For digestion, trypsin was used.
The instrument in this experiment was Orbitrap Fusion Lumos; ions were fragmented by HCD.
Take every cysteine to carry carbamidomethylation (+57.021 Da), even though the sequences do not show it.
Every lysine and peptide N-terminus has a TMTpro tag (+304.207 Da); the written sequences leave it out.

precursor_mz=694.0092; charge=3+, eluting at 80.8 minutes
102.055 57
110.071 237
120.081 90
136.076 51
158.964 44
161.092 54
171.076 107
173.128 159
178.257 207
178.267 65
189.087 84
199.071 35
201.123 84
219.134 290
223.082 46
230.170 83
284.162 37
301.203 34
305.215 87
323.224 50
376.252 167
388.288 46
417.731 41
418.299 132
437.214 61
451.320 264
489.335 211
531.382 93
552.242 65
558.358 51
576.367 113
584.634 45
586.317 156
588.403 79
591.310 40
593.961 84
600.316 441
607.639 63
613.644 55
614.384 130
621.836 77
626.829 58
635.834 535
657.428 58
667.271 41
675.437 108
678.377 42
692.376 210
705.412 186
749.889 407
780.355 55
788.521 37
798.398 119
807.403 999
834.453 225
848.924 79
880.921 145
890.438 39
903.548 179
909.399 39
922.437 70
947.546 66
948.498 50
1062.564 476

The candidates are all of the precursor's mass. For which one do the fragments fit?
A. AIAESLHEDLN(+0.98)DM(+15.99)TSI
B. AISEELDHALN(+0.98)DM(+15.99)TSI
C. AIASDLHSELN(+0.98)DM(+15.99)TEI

B
The counts of b and y ions that match are 8 for A, 14 for B and 2 for C.

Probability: 99%
Peak labels:
219.134  y2
376.252  b1
489.335  b2
576.367  b3
705.412  b4
834.453  b5
947.546  b6
1062.564  b7
600.316  b8++
635.834  b9++
692.376  b10++
749.889  b11++
807.403  b12++
880.921  b13++
201.123  y2-H2O
558.358  b3-H2O
591.310  b8-H2O++
626.829  b9-H2O++
798.398  b12-H2O++
922.437  b14-H2O++
161.092  int. TS-CO
171.076  int. TS-H2O
189.087  int. TS
437.214  int. LDHA
102.055  immonium E
110.071  immonium H
305.215  whole tag